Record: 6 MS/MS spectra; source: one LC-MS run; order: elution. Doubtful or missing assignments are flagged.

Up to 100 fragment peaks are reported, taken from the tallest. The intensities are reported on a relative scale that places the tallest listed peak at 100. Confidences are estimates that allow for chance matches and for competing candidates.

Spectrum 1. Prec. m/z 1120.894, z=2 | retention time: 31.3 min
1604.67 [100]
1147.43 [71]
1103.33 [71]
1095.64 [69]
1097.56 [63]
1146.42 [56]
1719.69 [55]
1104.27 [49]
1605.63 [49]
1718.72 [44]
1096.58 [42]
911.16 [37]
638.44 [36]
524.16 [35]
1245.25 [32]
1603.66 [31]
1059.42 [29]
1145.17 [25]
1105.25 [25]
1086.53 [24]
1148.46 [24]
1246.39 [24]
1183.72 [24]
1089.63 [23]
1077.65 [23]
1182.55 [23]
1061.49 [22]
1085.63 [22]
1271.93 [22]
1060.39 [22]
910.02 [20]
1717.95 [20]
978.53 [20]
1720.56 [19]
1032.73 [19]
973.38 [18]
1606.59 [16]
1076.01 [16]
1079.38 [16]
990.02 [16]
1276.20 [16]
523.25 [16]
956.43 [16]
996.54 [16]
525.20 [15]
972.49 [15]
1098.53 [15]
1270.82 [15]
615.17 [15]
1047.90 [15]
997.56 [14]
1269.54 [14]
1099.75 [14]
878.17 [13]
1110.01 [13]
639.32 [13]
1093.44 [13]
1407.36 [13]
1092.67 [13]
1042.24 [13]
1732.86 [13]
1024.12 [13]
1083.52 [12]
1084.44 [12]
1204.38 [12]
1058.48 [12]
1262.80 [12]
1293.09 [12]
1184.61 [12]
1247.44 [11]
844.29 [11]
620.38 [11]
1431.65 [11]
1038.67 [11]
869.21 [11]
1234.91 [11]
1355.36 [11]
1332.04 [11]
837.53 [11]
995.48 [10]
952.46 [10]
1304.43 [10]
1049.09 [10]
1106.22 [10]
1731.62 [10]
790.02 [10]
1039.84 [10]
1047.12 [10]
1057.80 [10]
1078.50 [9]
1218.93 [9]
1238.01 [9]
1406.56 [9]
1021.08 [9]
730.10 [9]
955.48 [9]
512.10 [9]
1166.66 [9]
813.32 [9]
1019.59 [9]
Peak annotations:
  1095.64 b9
  1146.42 y9
  1719.69 b14 isotope
  1718.72 b14
  1096.58 b9 isotope
  638.44 b5
  1603.66 y13
  1059.42 y8
  1077.65 b9-18
  1182.55 b10
  1060.39 y8 isotope
  978.53 b8-18
  523.25 y4
  996.54 b8
  972.49 y7
  1269.54 b11
  639.32 b5 isotope
  620.38 b5-18
  1731.62 y14
Top candidate: TTC[Carbamidomethyl]FQPTC[Carbamidomethyl]VSSC[Carbamidomethyl]C[Carbamidomethyl]Q[Deamidated]PSC[Carbamidomethyl]C[Carbamidomethyl]
Confidence in the match: 85%
Other contenders: anything else (15%)
Matched intensity: 26%

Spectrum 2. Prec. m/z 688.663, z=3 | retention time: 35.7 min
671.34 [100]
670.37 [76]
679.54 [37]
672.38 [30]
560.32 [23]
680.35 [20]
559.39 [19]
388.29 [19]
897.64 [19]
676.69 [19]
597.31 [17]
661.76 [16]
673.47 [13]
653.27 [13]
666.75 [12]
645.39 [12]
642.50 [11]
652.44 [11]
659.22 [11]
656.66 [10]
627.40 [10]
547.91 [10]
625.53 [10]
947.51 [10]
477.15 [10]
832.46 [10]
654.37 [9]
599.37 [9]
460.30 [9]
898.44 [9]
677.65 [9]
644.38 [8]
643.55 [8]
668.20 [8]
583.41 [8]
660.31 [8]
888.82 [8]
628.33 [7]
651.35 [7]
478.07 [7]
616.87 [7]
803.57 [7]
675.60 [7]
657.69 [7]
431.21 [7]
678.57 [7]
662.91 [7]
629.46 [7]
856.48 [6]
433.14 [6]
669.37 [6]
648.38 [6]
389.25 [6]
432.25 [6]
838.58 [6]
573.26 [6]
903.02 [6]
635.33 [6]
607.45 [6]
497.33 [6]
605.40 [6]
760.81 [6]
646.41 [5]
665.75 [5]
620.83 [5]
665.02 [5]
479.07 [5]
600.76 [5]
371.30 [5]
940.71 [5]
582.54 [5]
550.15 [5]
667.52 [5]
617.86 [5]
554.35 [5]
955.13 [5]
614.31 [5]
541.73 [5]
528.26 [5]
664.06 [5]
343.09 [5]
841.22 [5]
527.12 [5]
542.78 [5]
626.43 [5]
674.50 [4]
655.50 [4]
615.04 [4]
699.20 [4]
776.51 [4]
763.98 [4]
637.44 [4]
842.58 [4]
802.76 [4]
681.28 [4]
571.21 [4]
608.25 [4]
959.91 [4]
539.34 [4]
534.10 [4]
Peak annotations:
  559.39 y5 or b9^2+
  897.64 y15^2+
  661.76 y11^2+
  547.91 y9^2+
  947.51 y8
  832.46 y7
  460.30 y4
  856.48 b7
Top candidate: [Acetyl]-LDNSRDLNM[Oxidation]DC[Carbamidomethyl]IVAEIK
Confidence in the match: 85%
Other contenders: anything else (15%)
Matched intensity: 10% | Protein match: Keratin, type II cuticular Hb3 (KRT83, P78385)

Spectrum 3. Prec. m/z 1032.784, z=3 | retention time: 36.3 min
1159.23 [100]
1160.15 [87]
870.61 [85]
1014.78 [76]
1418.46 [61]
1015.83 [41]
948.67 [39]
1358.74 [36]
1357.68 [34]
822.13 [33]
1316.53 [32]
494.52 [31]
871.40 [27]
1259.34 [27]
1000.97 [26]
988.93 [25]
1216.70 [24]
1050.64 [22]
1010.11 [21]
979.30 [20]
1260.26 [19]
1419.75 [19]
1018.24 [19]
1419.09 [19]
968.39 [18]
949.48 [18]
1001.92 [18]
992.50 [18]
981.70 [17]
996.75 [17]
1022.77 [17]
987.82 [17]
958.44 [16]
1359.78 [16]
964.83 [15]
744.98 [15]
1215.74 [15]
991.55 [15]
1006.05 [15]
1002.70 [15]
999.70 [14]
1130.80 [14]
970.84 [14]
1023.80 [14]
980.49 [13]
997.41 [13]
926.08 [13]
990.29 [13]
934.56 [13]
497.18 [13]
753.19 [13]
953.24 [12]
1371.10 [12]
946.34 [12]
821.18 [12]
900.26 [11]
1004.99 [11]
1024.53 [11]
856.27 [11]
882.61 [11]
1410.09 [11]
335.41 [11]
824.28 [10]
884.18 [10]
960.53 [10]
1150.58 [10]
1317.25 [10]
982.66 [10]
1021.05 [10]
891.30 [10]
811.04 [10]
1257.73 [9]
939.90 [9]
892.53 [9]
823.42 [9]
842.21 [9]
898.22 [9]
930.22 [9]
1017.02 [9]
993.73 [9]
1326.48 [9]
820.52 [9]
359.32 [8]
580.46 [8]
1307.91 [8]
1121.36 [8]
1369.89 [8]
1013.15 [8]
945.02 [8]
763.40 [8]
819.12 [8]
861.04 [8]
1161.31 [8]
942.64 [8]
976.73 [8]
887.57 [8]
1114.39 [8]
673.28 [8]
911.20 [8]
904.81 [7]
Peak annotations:
  1159.23 y21^2+
  870.61 y16^2+
  1418.46 y26^2+ or b26^2+
  948.67 y17^2+
  1358.74 b12 isotope
  1357.68 b12
  822.13 y15^2+
  1316.53 y24^2+
  494.52 y9^2+
  1259.34 y23^2+
  1050.64 y19^2+
  979.30 b9-18
  1215.74 y22^2+
  1006.05 b18^2+
  1130.80 y20^2+
  980.49 b9-18 isotope
  997.41 b9
  900.26 y8
  335.41 y6^2+
  359.32 y3
  1369.89 b25^2+
  763.40 b7-17
Top candidate: TC[Carbamidomethyl]GFNSIGC[Carbamidomethyl]GFRPGNFSC[Trioxidation]VSAC[Carbamidomethyl]GPRPSR
Confidence in the match: 80%
Other contenders: anything else (20%)

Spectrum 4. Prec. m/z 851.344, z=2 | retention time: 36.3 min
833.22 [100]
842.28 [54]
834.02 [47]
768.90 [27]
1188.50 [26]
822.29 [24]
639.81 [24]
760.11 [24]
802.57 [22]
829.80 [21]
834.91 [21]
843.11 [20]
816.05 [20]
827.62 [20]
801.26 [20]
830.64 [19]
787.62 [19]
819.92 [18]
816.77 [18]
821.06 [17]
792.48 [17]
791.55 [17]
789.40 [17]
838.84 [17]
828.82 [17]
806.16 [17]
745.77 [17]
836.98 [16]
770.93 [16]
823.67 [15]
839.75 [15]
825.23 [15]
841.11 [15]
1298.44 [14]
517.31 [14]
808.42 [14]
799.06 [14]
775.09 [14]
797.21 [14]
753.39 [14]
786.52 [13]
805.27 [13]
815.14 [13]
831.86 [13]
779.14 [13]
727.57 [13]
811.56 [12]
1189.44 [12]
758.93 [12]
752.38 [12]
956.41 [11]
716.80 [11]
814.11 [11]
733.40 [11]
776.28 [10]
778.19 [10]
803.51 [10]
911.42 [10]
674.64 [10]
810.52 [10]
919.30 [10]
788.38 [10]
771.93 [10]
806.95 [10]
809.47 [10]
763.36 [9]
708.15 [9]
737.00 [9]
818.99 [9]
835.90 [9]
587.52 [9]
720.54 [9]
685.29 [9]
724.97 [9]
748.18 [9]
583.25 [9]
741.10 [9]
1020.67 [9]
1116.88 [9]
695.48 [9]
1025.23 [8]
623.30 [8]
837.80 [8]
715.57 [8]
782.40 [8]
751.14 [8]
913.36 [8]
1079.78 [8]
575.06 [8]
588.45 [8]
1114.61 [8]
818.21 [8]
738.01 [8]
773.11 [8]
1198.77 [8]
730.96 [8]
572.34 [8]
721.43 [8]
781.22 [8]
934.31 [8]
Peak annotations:
  842.28 prec-18^2+
  1188.50 b10
  1298.44 y12
  1189.44 b10 isotope
  911.42 b7
  748.18 b6
  1114.61 y10
Top candidate: SC[Carbamidomethyl]RPSC[Carbamidomethyl]YGGYGFSGF
Confidence in the match: 75%
Other contenders: anything else (25%)

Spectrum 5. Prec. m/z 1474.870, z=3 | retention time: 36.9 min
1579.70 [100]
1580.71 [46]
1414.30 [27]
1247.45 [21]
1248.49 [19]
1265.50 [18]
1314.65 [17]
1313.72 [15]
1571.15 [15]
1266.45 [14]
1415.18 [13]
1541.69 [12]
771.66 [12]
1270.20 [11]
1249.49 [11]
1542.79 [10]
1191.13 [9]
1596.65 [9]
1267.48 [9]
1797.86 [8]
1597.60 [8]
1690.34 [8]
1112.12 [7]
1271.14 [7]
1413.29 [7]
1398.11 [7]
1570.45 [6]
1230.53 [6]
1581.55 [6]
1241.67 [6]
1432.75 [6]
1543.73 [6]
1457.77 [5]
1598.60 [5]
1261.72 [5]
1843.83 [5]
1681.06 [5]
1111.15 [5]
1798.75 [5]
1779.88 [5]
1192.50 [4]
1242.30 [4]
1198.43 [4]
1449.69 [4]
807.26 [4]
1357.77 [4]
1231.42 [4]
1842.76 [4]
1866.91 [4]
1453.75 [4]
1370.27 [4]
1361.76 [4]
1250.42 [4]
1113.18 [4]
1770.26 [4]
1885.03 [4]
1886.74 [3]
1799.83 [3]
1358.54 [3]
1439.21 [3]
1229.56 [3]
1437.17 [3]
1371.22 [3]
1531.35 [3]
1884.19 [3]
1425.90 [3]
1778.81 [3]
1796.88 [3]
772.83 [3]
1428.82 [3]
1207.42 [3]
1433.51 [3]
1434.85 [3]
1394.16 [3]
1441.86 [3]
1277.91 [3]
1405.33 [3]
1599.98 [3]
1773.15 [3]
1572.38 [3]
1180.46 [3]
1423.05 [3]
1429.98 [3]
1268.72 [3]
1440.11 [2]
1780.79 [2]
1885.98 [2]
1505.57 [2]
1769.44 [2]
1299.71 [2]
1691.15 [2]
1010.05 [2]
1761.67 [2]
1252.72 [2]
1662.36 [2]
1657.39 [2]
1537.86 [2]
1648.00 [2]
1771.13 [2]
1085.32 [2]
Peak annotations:
  1579.70 y27^2+
  1414.30 y24^2+
  1247.45 b10-18
  1265.50 b10
  1313.72 y22^2+
  1266.45 b10 isotope
  1541.69 y12
  771.66 y12^2+
  1270.20 y21^2+
  1542.79 y12 isotope
  1596.65 b13
  1597.60 b13 isotope
  1449.69 b12
  807.26 y6
  1886.74 y32^2+
  1796.88 b15
Top candidate: TC[Carbamidomethyl]C[Carbamidomethyl]QTSFC[Carbamidomethyl]GYPSFSISGTC[Carbamidomethyl]GSSC[Carbamidomethyl]C[Carbamidomethyl]Q[Deamidated]PSC[Carbamidomethyl]C[Carbamidomethyl]ETSC[Carbamidomethyl]C[Carbamidomethyl]QPR
Confidence in the match: 30%
Other contenders: TC[Carbamidomethyl]C[Carbamidomethyl]QTSFC[Carbamidomethyl]GYPSFSISGTC[Carbamidomethyl]GSSC[Carbamidomethyl]C[Carbamidomethyl]QPSC[Carbamidomethyl]C[Carbamidomethyl]ETSC[Carbamidomethyl]C[Carbamidomethyl]Q[Deamidated]PR (25%); TC[Carbamidomethyl]C[Carbamidomethyl]QTSFC[Carbamidomethyl]GYPSFSISGTC[Carbamidomethyl]GSSC[Carbamidomethyl]C[Carbamidomethyl]QPSC[Carbamidomethyl]C[Carbamidomethyl]ETSC[Carbamidomethyl]C[Carbamidomethyl]QPR at M+1 (20%); anything else (25%)

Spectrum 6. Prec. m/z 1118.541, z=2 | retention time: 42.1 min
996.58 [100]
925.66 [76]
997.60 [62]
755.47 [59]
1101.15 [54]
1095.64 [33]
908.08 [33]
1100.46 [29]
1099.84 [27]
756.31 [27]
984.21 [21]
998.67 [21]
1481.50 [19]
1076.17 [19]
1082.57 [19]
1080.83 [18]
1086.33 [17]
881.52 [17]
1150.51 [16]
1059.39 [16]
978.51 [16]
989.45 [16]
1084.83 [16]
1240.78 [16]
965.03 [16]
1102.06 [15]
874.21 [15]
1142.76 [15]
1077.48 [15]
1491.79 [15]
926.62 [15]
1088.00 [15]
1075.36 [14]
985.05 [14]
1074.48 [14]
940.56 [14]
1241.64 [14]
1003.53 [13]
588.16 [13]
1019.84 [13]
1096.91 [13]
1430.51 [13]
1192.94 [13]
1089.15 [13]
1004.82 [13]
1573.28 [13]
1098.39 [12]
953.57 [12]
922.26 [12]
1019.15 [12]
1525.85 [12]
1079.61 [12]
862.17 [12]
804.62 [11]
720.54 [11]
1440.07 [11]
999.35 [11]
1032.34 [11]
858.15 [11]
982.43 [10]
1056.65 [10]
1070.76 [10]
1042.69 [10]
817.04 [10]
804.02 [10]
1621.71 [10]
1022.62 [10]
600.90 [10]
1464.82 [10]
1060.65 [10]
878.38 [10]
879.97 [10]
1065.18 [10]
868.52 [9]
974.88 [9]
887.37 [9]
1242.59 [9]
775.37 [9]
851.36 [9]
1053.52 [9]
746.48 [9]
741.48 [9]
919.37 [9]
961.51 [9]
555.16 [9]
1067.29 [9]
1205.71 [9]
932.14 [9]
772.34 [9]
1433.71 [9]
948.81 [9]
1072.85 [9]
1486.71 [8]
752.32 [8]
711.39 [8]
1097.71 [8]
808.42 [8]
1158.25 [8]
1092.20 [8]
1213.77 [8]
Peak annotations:
  996.58 y9
  925.66 y8
  997.60 y9 isotope
  755.47 y6
  756.31 y6 isotope
  1240.78 b11
  1491.79 y14
  926.62 y8 isotope
  1241.64 b11 isotope
  1464.82 b14-17
  868.52 y7
Top candidate: IKDFLQGSSC[Trioxidation]IAGIYNETTK
Confidence in the match: 35%
Other contenders: anything else (65%)

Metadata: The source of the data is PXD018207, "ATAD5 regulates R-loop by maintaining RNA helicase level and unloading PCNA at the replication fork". organism=Homo sapiens. Sample details: strain: HEK293T; material: nuclear extract; extract: Strep-Tactin pull-down. Proteins were digested with trypsin. Instrument: Orbitrap Fusion Lumos; fragmentation: CID. Expect fragment mass errors of up to 0.5 m/z.